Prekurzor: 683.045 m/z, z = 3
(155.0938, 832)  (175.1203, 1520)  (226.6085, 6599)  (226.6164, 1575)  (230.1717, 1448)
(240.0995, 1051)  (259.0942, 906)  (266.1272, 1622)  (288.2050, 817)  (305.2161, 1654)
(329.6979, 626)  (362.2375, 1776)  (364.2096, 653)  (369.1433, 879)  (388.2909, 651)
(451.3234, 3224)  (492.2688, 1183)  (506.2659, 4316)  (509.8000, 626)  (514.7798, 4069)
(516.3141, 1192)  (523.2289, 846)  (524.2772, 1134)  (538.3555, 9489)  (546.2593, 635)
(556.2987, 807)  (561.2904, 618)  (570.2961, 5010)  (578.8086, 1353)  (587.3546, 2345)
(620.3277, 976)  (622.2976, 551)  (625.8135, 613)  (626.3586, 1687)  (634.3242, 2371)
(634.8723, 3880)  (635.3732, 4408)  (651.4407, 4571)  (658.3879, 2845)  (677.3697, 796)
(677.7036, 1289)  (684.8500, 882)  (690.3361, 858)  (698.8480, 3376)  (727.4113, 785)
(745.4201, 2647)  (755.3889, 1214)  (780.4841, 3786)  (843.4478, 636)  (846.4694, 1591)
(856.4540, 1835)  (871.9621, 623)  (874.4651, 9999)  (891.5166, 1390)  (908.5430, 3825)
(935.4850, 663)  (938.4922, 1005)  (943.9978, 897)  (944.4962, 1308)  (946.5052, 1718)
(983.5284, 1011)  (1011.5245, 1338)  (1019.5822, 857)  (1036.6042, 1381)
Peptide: [TMTpro]-GPGAASEHQQEISK[TMTpro] - 0.99
Theoretical neutral mass: 2046.0991 Da | Cleavages seen: 12 of 13 | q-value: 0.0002 | Species: Mus musculus | Observed mass: 2046.113 Da
Interpreted peaks: 266.1272 is int HQ; 305.2161 is intact tag; 362.2375 is b1; 451.3234 is y1; 506.2659 is b8(2+); 509.8000 is y6-H2O(2+); 516.3141 is b3; 523.2289 is int EHQQ; 538.3555 is y2; 561.2904 is b9-H2O(2+); 570.2961 is b9(2+); 587.3546 is b4; 625.8135 is b10-NH3(2+); 634.3242 is b10(2+); 651.4407 is y3; 658.3879 is b5; 677.3697 is parent-NH3(3+); 677.7036 is parent-NH3(3+) M+1; 690.3361 is b11-NH3(2+); 698.8480 is b11(2+); 727.4113 is b6-H2O; 745.4201 is b6; 755.3889 is b12(2+); 780.4841 is y4; 843.4478 is y13(2+); 846.4694 is a7; 856.4540 is b7-H2O; 874.4651 is b7; 891.5166 is y5-NH3; 908.5430 is y5; 983.5284 is a8; 1011.5245 is b8; 1019.5822 is y6-NH3; 1036.6042 is y6

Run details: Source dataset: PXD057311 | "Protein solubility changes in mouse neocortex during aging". The sample material stems from Mus musculus. Conditions of this sample: run type: fraction series; material: neocortex; fraction: basic pH fraction 54. Protein digestion was performed with trypsin. Instrument and fragmentation method: Orbitrap Exploris 480, HCD.